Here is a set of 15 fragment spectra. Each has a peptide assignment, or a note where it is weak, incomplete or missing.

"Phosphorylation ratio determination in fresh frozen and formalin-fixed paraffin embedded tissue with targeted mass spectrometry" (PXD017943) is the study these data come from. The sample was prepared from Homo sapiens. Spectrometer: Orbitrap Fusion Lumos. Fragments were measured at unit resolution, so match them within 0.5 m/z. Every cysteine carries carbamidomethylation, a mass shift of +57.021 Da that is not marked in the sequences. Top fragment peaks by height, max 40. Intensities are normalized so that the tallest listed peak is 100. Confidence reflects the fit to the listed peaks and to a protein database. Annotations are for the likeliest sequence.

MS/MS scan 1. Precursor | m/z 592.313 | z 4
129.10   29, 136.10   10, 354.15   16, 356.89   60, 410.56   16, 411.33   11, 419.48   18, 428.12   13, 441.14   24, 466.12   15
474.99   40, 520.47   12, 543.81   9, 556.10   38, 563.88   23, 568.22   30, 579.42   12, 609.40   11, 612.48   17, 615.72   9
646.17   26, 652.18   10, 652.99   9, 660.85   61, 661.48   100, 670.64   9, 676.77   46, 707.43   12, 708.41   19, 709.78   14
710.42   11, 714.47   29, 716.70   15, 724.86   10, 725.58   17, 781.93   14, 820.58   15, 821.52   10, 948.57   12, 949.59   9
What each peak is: no ion series assigned
ID: not identified

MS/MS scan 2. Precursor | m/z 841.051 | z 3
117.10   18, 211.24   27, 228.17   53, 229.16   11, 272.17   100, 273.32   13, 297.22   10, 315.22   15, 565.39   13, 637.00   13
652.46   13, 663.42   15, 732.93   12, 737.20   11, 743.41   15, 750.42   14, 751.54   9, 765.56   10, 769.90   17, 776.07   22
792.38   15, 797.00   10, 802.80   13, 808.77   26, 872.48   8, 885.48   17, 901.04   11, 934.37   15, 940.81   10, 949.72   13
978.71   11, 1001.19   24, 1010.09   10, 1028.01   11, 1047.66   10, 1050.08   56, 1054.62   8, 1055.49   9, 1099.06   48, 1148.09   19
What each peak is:
- y2, 272.17
- y5, 663.42
- y6, 750.42
- y17 2+, 1047.66
- b2, 228.17
- b3, 315.22
- b7, 743.41
- b17 2+, 978.71
- y5-H3PO4, 565.39
- y6-H3PO4, 652.46
- b2-NH3, 211.24
- b3-H2O, 297.22
- y11-H3PO4 2+ or y15 3+, 637.00
- y7-H3PO4 or y19 3+, 765.56
- precursor-H3PO4 3+, 808.77
ID: VQSLEGEKLS[Phospho]PKS[Phospho]DISPLT[Phospho]PR
Confidence in the match: 95%
Alternatives: none close

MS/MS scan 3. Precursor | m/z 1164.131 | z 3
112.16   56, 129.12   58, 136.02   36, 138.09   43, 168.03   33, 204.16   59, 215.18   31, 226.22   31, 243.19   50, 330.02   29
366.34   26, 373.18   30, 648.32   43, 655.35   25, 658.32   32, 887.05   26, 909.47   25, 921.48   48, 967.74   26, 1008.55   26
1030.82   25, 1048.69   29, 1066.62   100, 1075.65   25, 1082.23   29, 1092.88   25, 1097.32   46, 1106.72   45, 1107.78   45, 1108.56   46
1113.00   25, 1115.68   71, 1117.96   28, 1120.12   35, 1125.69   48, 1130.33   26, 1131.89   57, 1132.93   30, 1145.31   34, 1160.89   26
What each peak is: no ion series assigned
ID: not identified

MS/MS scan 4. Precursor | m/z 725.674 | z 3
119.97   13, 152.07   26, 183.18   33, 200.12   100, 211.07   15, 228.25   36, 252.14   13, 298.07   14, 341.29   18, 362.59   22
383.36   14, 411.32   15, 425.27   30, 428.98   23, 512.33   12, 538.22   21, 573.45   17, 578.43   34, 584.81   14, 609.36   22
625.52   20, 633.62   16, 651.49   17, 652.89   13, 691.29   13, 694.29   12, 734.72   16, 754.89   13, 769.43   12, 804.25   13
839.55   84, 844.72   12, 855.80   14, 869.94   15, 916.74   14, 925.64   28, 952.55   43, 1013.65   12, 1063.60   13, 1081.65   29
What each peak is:
- y3, 425.27
- y5, 609.36
- y7, 839.55
- y8, 952.55
- y9, 1081.65
- y14 2+, 804.25
- b2, 228.25
- y9-H2O, 1063.60
- y11-H3PO4 2+, 625.52
- y14-H3PO4 2+, 754.89
- y17-H3PO4 2+, 925.64
- a2, 200.12
ID: NLPIMSTAS[Phospho]VEIDDALYSR
Confidence in the match: 40%
Alternatives: NLPIMS[Phospho]TASVEIDDALYSR, 35%; NLPIMST[Phospho]ASVEIDDALYSR, 25%

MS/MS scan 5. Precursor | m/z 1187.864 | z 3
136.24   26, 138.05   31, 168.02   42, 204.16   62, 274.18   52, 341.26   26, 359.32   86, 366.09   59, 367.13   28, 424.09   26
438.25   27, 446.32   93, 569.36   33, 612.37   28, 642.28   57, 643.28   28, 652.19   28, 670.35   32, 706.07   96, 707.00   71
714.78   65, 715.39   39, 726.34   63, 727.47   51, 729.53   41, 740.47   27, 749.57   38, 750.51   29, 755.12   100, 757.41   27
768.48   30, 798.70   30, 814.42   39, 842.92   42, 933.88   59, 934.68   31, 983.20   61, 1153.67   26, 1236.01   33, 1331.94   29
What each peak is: no ion series assigned
ID: none found

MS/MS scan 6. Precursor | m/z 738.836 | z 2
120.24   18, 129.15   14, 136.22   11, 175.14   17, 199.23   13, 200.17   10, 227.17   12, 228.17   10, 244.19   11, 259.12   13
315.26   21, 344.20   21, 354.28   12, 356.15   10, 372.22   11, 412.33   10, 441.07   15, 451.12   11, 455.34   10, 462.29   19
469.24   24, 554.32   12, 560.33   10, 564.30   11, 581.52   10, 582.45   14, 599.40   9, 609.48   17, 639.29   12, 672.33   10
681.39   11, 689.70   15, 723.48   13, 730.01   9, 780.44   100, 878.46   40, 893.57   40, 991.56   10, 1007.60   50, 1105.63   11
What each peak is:
- y1, 175.14
- y4, 560.33
- y7, 878.46
- y8, 991.56
- y9, 1105.63
- b4, 259.12
- b5, 372.22
- b7, 599.40
- y2-H3PO4, 244.19
- y3-H3PO4, 315.26
- y4-H3PO4, 462.29
- y5-H3PO4, 609.48
- y6-H3PO4, 723.48
- y7-H3PO4, 780.44
- y8-H3PO4, 893.57
- y9-H3PO4, 1007.60
- b5-H2O, 354.28
- b6-NH3, 469.24
- b7-NH3, 582.45
- b8-NH3, 639.29
- a5, 344.20
- precursor-H2O 2+, 730.01
- imm F, 120.24
ID: GSGGLNLGNFFAS[Phospho]R
Confidence in the match: 99%
Alternatives: none close

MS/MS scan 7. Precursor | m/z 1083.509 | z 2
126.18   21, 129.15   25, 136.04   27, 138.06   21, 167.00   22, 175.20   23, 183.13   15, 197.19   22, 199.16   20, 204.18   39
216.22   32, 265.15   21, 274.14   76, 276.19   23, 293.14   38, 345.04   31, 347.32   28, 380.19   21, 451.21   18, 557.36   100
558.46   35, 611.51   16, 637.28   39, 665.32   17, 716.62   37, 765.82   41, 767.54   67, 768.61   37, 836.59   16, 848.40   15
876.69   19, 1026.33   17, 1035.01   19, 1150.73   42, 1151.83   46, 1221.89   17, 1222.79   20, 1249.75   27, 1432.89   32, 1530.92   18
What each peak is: no ion series assigned
ID: no reliable match

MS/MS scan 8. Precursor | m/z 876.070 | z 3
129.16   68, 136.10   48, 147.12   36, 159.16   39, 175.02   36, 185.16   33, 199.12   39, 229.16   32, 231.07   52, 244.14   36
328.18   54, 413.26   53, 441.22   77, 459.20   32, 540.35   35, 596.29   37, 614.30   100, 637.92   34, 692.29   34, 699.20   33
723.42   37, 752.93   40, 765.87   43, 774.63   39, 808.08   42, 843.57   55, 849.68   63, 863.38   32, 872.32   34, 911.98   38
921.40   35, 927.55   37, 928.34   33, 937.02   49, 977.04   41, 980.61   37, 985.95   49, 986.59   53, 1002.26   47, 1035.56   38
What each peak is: no ion series assigned
ID: none found

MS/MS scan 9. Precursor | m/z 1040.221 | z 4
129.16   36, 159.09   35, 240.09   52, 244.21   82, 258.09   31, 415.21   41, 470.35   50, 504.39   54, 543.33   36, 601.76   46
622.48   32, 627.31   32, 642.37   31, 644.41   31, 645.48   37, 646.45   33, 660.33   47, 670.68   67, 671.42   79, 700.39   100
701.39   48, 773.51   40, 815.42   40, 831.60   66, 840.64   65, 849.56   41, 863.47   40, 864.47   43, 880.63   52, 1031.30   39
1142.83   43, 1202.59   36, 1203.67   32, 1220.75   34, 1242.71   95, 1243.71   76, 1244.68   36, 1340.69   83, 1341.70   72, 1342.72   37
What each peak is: no ion series assigned
ID: none found

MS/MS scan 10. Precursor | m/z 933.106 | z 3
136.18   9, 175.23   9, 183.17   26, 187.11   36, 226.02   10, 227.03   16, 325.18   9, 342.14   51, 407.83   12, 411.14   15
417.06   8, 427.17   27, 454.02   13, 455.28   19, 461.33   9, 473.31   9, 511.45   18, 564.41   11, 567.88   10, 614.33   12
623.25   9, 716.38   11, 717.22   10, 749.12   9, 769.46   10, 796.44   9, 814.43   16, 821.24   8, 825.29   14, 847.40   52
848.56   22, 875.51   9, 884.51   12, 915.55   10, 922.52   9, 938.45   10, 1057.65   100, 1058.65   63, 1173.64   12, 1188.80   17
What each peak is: no ion series assigned
ID: unassigned

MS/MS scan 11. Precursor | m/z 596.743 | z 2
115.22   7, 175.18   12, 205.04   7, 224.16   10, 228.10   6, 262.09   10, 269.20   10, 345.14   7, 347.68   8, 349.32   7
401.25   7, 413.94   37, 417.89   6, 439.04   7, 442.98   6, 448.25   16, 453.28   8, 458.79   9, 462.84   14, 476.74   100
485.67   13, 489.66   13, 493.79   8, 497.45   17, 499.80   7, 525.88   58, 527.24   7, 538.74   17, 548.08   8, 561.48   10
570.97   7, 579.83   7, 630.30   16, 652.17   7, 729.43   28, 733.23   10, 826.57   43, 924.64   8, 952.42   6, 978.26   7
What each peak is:
- y1, 175.18
- y2, 262.09
- y3, 448.25
- y4, 561.48
- y7, 924.64
- y7 2+, 462.84
- b2, 269.20
- y5-H3PO4, 630.30
- y6-H3PO4, 729.43
- y7-H3PO4, 826.57
- y7-H3PO4 2+, 413.94
- y8-H3PO4 2+, 497.45
ID: TS[Phospho]PVS[Phospho]LWSR
Confidence in the match: 95%
Alternatives: none close

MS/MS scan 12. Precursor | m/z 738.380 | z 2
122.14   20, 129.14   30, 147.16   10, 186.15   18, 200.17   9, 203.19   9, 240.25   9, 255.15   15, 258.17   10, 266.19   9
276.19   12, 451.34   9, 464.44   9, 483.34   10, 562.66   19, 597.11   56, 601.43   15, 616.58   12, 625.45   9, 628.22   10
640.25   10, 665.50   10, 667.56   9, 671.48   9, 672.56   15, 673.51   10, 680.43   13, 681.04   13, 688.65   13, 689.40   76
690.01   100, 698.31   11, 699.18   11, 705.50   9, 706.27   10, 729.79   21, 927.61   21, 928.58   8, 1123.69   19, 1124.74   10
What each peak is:
- y1, 147.16
- y2, 276.19
- y5, 601.43
- b2, 200.17
- b5, 483.34
- b12 2+, 665.50
- y1-H2O, 129.14
- y2-H2O, 258.17
- b12-H3PO4 2+, 616.58
- precursor-H3PO4 2+, 689.40
ID: AKSPVPKS[Phospho]PVEEK
Confidence in the match: 50%
Alternatives: AKS[Phospho]PVPKSPVEEK, 40%

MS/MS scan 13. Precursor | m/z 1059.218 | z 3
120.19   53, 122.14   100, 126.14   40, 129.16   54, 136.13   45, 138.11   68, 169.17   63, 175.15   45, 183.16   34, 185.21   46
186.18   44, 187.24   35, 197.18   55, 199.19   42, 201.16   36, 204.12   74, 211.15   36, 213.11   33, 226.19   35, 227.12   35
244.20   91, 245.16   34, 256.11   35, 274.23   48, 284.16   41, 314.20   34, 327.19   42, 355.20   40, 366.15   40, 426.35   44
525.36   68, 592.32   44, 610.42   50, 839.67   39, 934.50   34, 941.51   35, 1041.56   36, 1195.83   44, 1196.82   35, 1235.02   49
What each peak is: no ion series assigned
ID: no confident match

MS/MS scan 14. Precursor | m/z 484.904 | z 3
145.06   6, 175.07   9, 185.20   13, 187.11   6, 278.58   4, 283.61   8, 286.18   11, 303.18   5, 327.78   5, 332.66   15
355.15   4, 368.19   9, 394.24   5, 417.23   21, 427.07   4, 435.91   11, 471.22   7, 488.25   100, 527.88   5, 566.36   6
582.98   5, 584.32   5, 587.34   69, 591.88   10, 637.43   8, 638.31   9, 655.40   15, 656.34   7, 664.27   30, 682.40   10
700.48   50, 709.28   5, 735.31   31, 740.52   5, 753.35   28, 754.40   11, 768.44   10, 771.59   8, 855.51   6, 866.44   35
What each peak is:
- y1, 175.07
- y2, 303.18
- y3, 417.23
- y4, 488.25
- y5, 587.34
- y6, 700.48
- y7, 771.59
- b2, 286.18
- b5, 682.40
- b6, 753.35
- b7, 866.44
- y4-NH3, 471.22
- y8-NH3, 855.51
- b3-H3PO4, 355.15
- b5-H2O, 664.27
- b6-H3PO4, 655.40
- b6-H2O, 735.31
- b6-H2O 2+, 368.19
- b7-H3PO4, 768.44
- b6-H3PO4 13C, 656.34
- b6 13C, 754.40
ID: RES[Phospho]QTALVANQR
Confidence in the match: 98%
Alternatives: none close

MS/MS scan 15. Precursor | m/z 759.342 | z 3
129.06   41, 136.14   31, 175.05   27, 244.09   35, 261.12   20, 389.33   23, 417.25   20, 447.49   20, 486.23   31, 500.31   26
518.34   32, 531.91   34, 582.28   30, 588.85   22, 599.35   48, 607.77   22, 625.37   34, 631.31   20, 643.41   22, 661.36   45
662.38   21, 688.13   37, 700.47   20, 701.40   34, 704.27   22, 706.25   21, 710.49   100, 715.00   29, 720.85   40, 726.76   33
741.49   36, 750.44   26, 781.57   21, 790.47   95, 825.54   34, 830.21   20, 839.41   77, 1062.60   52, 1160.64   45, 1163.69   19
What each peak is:
- y1, 175.05
- y4, 447.49
- y8, 825.54
- y11, 1160.64
- y12 2+, 631.31
- y16 2+, 839.41
- b2, 244.09
- b4, 486.23
- b5, 599.35
- b11 2+, 607.77
- y12-H3PO4, 1163.69
- y14-H2O 2+, 700.47
- y11-H3PO4 2+ or y10 2+, 531.91
- b5-NH3 or y12-H3PO4 2+, 582.28
- y16-H3PO4 2+ or y15 2+, 790.47
- precursor-H3PO4 3+, 726.76
- imm Y, 136.14
ID: DQQNLPYGVTPAS[Phospho]PSGHSQGR
Confidence in the match: 80%
Alternatives: DQQNLPYGVTPASPSGHS[Phospho]QGR, 10%; DQQNLPYGVTPASPS[Phospho]GHSQGR, 10%